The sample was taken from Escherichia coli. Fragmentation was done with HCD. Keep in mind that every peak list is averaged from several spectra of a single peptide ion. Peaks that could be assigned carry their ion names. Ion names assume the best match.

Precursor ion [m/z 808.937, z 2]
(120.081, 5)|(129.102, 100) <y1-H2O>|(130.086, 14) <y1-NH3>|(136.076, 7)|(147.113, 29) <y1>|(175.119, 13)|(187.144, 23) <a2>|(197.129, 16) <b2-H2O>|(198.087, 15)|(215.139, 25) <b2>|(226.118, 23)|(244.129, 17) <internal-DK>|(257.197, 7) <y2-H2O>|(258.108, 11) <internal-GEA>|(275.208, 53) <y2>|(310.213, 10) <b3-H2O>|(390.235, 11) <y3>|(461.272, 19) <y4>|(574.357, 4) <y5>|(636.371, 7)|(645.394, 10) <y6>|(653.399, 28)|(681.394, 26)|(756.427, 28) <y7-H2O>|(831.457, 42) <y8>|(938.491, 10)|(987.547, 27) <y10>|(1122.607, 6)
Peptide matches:
- ITLNM[Carbamidomethyl]GVGEAIADKK (confident, 99%)
Modified residues: carbamidomethylation on M5; Formula: C69H121N19O23S; Calculated monoisotopic mass: 1615.8603 Da; Matched intensity: 76%; Bond coverage: 9 of 14; Source protein: Large ribosomal subunit protein uL5 (rplE, P62399); Location: 34-48; Taxon: Escherichia coli